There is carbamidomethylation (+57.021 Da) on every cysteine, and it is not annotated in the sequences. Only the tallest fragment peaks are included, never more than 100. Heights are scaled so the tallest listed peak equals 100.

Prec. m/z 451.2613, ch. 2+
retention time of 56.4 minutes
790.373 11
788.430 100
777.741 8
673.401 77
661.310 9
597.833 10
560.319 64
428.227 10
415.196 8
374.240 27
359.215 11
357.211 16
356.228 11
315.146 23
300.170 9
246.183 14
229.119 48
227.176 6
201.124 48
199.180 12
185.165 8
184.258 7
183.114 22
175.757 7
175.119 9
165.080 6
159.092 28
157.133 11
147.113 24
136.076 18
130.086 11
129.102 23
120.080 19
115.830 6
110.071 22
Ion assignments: y1 147.113, y2 246.183, y3 374.240, y4 560.319, y5 673.401, y6 788.430, b2 229.119, y1-H2O 129.102, y1-NH3 130.086, y3-H2O 356.228, y3-NH3 357.211, a2 201.124, internal-LW 300.170, internal-WQ 315.146, internal-DLW 415.196, internal-LWQ 428.227, W immonium 159.092
Sequence: LDLWQVK, very strong, 99%
Mods: none
Formula: C43H68N10O11
Monoisotopic mass: 900.5069 Da
Precursor error: +1.3 ppm
Share of listed intensity explained: 73%
Backbone bonds with an ion: 6 of 6
Measured neutral mass: 900.508 Da
Specificity: one end was not made by the enzyme

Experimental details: Biological source: Mus musculus. Sample details: material: primary myoblasts; genotype: floxed control (Tnf flox); time: 2 days differentiation; extract: cytoplasmic protein fraction. Protein digestion was performed with trypsin. MS/MS on Orbitrap Exploris 480, fragmentation by HCD.